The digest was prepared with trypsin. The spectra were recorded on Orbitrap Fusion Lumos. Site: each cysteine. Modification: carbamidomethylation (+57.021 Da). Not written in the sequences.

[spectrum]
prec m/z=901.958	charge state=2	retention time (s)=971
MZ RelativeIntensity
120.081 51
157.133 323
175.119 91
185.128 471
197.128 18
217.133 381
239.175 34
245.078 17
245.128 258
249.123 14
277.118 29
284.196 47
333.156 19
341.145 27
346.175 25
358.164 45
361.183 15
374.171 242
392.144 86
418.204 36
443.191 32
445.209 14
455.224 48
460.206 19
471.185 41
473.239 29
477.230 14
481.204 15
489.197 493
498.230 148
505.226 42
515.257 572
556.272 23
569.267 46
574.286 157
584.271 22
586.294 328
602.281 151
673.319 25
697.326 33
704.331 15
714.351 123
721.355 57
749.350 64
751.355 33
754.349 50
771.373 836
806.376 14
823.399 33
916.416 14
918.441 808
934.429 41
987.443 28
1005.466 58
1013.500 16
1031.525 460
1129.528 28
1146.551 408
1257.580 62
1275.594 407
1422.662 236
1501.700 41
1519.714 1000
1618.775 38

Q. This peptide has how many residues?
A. 17 residues in total.

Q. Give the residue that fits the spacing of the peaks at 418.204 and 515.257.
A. With a residue mass of 97.053, proline (P) matches the gap of 97.053.

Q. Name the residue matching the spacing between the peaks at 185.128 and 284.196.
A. The step is 99.068; valine (V) has residue mass 99.068 and matches it.

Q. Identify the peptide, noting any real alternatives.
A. ALVPFEDLFGQAPGGER
Match confidence: confident, 99%

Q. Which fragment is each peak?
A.
| m/z | ion |
|---|---|
| 175.119 | y1 |
| 361.183 | y3 |
| 418.204 | y4 |
| 515.257 | y5 |
| 586.294 | y6 |
| 714.351 | y7 |
| 771.373 | y8 |
| 918.441 | y9 |
| 1031.525 | y10 |
| 1146.551 | y11 |
| 1275.594 | y12 |
| 1422.662 | y13 |
| 1519.714 | y14 |
| 1618.775 | y15 |
| 185.128 | b2 |
| 284.196 | b3 |
| 498.230 | y5-NH3 |
| 569.267 | y6-NH3 |
| 697.326 | y7-NH3 |
| 754.349 | y8-NH3 |
| 1129.528 | y11-NH3 |
| 1257.580 | y12-H2O |
| 1501.700 | y14-H2O |
| 751.355 | y14-H2O++ |
| 157.133 | a2 |
| 197.128 | int. VP |
| 217.133 | int. PF-CO |
| 245.078 | int. ED |
| 245.128 | int. PF |
| 249.123 | int. FE-CO |
| 277.118 | int. FE |
| 333.156 | int. FGQ |
| 341.145 | int. PGGE |
| 374.171 | int. PFE |
| 392.144 | int. FED |
| 473.239 | int. VPFE |
| 489.197 | int. PFED |
| 505.226 | int. FEDL |
| 602.281 | int. PFEDL |
| 749.350 | int. PFEDLF |
| 120.081 | immonium F |

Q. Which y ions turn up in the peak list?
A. y1, y3, y4, y5, y6, y7, y8, y9, y10, y11, y12, y13, y14 and y15.

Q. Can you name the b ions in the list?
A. b2 and b3.